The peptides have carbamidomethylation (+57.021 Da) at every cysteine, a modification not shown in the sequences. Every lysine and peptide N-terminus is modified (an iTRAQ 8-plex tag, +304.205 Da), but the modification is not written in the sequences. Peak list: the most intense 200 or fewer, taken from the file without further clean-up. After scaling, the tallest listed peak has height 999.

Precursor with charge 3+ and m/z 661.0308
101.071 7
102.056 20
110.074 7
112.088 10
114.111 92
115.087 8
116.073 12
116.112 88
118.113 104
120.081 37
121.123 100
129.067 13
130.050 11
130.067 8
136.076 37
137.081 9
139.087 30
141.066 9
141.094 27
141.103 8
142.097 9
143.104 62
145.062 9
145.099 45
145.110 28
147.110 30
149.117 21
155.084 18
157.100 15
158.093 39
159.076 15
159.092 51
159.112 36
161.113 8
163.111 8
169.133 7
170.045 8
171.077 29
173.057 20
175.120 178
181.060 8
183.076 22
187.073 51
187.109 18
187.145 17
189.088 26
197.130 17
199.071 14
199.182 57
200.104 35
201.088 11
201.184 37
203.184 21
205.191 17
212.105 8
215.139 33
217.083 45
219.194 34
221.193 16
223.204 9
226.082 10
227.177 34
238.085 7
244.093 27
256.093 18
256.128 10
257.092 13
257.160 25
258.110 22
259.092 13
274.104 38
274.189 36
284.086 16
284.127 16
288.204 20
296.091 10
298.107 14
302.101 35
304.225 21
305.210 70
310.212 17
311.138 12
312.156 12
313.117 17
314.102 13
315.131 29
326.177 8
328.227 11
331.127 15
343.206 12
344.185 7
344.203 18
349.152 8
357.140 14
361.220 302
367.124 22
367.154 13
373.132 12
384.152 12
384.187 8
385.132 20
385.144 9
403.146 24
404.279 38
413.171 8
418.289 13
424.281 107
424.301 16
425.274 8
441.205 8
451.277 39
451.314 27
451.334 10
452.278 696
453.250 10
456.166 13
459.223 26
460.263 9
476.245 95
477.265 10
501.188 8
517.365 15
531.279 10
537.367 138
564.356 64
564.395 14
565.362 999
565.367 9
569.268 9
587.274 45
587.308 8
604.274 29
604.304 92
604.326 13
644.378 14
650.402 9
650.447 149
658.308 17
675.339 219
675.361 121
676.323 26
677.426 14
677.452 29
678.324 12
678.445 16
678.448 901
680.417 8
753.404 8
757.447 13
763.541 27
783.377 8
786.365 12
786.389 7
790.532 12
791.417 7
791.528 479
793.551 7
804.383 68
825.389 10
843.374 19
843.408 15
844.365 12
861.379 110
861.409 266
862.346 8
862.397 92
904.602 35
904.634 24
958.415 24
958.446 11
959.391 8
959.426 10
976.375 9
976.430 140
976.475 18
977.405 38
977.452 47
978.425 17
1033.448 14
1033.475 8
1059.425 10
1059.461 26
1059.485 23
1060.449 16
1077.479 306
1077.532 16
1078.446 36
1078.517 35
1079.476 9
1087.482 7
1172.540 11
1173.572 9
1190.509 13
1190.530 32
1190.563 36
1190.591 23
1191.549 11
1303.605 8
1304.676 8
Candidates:
1) FLILITDGEAQDSVR (confident, 99%)
Modifications: only the fixed ones
Error: -6.5 ppm
Matched intensity: 72%
Cleavages seen: 14 of 14
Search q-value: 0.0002
Source protein: VWFA domain-containing protein (COL6A6, A0ABI7ZNB0)
Species: Felis catus
Labelled peaks: 101.071 (Q immonium), 102.056 (E immonium), 112.088 (R-NH3 immonium), 114.111 (reporter ion), 116.112 (reporter ion), 118.113 (reporter ion), 121.123 (reporter ion), 145.062 (internal DG-CO), 158.093 (y1-NH3), 159.112 (internal SV-CO), 173.057 (internal DG), 175.120 (y1), 183.076 (internal EA-H2O), 187.109 (internal SV), 187.145 (internal IT-CO), 189.088 (internal TD-CO), 197.130 (internal IT-H2O), 199.071 (internal TD-H2O), 199.182 (internal LI-CO), 200.104 (internal AQ), 201.088 (internal EA), 215.139 (internal IT), 217.083 (internal TD), 227.177 (internal LI), 244.093 (internal QD), 256.093 (internal TDG-H2O), 257.160 (y2-NH3), 258.110 (internal GEA), 274.104 (internal TDG), 274.189 (y2), 305.210 (tag ion), 315.131 (internal AQD), 331.127 (internal QDS), 343.206 (y3-H2O), 361.220 (y3), 373.132 (internal DGEA), 403.146 (internal TDGE), 424.281 (a1), 452.278 (b1), 459.223 (y4-NH3), 476.245 (y4), 537.367 (a2), 565.362 (b2), 587.274 (y5-NH3), 604.304 (y5), 650.447 (a3), 658.308 (y6-NH3), 675.339 (y6), 678.448 (b3), 763.541 (a4), 786.365 (y7-H2O), 791.528 (b4), 804.383 (y7), 843.408 (y8-H2O), 844.365 (y8-NH3), 861.409 (y8), 904.602 (b5), 958.415 (y9-H2O), 959.391 (y9-NH3), 959.426 (y9-H2O isotope), 976.430 (y9), 1059.461 (y10-H2O), 1060.449 (y10-NH3), 1077.479 (y10), 1172.540 (y11-H2O), 1190.563 (y11)

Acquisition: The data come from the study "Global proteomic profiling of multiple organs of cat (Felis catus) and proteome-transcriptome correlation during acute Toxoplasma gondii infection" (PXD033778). Organism(s): Felis catus. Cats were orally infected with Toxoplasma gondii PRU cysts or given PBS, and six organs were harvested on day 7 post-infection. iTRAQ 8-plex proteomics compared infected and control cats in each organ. Protein cleavage by trypsin. MS/MS acquired on TripleTOF 5600.